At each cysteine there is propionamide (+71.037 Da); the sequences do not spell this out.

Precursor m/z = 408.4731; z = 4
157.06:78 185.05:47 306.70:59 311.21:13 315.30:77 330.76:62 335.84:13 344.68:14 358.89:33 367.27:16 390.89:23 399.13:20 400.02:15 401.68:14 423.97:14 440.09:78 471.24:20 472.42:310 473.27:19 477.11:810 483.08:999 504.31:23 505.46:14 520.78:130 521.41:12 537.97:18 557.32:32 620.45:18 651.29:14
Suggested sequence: AIEDKMPLLSEKEK, 99%
PTMs: none; Explained intensity: 86%; Backbone bonds with an ion: 5 of 13; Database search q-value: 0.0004; Measured neutral mass: 1629.863 Da
What each peak is:
| m/z | ion |
|---|---|
| 157.06 | a2 |
| 185.05 | b2 |
| 315.30 | y8^3+ |
| 440.09 | y11^3+ |
| 472.42 | y8^2+ |
| 477.11 | y12-H2O^3+ |
| 483.08 | y12^3+ |
| 520.78 | y13^3+ |
| 557.32 | b5 |

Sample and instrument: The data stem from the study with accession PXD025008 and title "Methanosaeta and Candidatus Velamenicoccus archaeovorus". The sample: run type: fraction series; organism: Methanosaeta and Candidatus Velamenicoccus archaeovorus (enrichment culture); material: cells; medium: methanogenic medium with limonene as carbon source; fraction: gel slice 10. The sample was digested using trypsin. MS/MS on LTQ Orbitrap Velos, fragmentation by CID. Fragment masses are of low resolution, good to about 0.5 m/z.